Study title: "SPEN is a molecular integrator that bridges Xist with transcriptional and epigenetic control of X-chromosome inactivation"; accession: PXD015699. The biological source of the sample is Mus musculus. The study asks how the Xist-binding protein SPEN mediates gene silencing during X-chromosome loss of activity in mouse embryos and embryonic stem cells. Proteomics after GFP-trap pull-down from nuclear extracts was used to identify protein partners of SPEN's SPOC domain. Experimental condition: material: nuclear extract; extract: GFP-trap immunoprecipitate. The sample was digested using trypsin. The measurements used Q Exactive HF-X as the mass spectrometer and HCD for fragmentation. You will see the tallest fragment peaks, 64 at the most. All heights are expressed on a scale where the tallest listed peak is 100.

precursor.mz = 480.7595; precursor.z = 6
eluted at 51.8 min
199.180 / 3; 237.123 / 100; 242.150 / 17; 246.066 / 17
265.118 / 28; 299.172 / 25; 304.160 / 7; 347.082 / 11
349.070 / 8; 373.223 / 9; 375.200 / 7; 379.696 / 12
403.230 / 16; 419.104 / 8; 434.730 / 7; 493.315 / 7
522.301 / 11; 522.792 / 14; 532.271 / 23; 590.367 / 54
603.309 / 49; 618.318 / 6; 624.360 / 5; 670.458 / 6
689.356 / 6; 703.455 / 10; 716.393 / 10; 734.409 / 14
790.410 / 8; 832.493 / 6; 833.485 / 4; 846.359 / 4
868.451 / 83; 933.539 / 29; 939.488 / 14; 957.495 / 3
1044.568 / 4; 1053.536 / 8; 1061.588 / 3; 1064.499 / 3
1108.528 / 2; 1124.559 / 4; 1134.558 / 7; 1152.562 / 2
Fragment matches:
- y2 +ER, 304.160
- y3 +A, 375.200
- y5 +KD, 618.318
- y6 +A, 689.356
- y7 +T, 790.410
- b12^2, 624.360
- b14^2 +YG, 734.409
- a2, 199.180
Top candidate: LIRDKVAGHSLGYGFVNYVTAKDAER
Confidence in the match: high, 90%
Other candidates: nothing close
Error: +1.5 ppm | Bonds covered: 7 of 25 | Source protein: ELAV-like protein 1 (Elavl1, P70372) | Residues: 51-76 | Species: Mus musculus | Observed mass: 2878.513 Da | Stretches of unproven order: L1-G12, Y13-G14, F15-V19, K22-D23, E25-R26